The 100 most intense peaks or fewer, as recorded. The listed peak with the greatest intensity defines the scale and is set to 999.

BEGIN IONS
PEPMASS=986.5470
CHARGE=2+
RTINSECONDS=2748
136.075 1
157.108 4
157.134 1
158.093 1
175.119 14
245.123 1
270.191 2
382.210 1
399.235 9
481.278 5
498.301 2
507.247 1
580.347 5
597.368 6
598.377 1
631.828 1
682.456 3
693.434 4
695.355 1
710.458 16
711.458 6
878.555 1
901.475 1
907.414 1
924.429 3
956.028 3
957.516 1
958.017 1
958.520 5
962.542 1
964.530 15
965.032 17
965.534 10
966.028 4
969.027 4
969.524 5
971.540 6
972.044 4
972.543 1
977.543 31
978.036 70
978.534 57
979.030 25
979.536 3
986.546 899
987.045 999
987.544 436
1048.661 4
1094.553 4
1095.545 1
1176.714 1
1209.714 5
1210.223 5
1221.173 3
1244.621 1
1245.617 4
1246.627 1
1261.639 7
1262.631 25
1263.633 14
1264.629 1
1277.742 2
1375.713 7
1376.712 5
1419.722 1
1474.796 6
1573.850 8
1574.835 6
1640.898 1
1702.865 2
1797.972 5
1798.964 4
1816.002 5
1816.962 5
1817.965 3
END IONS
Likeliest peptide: RLEVVLPAGLGATSTSSASR
Est. probability: 0.99
Modified residues: none
Elemental formula: C83H146N26O29
Error: +2.3 ppm
Matched intensity: 96%
Taxon: Frankia alni
Measured neutral mass: 1971.079 Da
Order taken from the database: P7-A8, G9-L10, G11-A12, S14-T15, S16-S19
Assignments:
m/z 175.119: y1 +R
m/z 507.247: y5
m/z 924.429: y10
m/z 1094.553: y12 +GL
m/z 1262.631: y14 +PA
m/z 631.828: y14++
m/z 1375.713: y15 +L
m/z 1474.796: y16 +V
m/z 1573.850: y17 +V
m/z 1702.865: y18 +E
m/z 1816.002: y19 +L
m/z 270.191: b2 +RL
m/z 399.235: b3 +E
m/z 498.301: b4 +V
m/z 597.368: b5 +V
m/z 710.458: b6 +L
m/z 878.555: b8 +PA
m/z 1048.661: b10 +GL
m/z 1176.714: b12 +GA
m/z 1277.742: b13 +T
m/z 1797.972: b19
m/z 157.108: y1-H2O
m/z 158.093: y1-NH3
m/z 245.123: y2-NH3
m/z 907.414: y10-NH3
m/z 1244.621: y14-H2O
m/z 1245.617: y14-NH3
m/z 382.210: b3-NH3
m/z 481.278: b4-NH3
m/z 580.347: b5-NH3
m/z 693.434: b6-NH3
m/z 977.543: p-H2O++
m/z 978.036: p-NH3++
m/z 986.546: p++
m/z 598.377: b5 iso1
m/z 711.458: b6 iso1
m/z 978.534: p-NH3++ iso1
m/z 979.030: p-NH3++ iso2
m/z 979.536: p-NH3++ iso3
m/z 987.045: p++ iso1
m/z 987.544: p++ iso2
m/z 1246.627: y14-NH3 iso1
m/z 1263.633: y14 iso1
m/z 1264.629: y14 iso2
m/z 1376.712: y15 iso1
m/z 1798.964: b19 iso1

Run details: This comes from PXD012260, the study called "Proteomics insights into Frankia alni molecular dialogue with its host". The specimen is from Frankia alni ACN14a. Sample conditions: strain: ACN14a. The peptides come from proteins digested with trypsin. Instrument: Q Exactive.